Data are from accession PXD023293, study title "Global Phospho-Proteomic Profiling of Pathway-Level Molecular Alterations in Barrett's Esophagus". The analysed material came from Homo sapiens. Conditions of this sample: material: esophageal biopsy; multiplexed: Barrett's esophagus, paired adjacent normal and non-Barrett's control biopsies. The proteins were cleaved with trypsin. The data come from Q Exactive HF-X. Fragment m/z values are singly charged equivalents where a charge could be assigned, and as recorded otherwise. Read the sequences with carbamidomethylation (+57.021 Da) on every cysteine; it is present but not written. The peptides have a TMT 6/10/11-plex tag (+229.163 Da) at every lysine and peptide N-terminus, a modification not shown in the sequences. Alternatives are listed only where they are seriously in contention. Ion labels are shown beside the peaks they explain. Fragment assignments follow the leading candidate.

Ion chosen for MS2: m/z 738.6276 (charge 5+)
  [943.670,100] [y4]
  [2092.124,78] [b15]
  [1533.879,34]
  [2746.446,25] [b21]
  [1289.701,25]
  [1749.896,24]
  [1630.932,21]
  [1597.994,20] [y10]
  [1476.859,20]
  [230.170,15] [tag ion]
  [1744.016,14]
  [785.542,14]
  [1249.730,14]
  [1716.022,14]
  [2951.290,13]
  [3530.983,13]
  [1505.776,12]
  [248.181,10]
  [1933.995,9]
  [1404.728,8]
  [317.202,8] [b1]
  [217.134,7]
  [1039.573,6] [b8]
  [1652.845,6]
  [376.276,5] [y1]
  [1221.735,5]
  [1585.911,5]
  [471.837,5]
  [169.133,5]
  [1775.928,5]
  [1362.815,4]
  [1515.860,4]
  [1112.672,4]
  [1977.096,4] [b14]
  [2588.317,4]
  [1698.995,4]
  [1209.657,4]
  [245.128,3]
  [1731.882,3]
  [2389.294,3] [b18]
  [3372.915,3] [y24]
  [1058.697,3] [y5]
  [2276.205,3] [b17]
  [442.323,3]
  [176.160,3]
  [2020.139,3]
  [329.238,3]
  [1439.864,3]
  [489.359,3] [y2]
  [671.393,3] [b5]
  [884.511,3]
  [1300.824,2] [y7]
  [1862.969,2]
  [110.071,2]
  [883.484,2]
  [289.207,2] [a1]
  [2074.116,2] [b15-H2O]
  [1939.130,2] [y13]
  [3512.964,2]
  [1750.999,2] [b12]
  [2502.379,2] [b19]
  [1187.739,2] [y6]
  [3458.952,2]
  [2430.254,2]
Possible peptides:
1. SPLGSPDRPWAKPEDPSLLEDPKIK (99%)
PTMs: only the fixed ones; Error: +0.1 ppm; Bonds covered: 13 of 24; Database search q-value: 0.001; Precursor neutral mass: 3688.102 Da; Residues the ladder does not order: P2-S5, P6-R8, P9-K12, P13-E14, P16-S17, P22-K23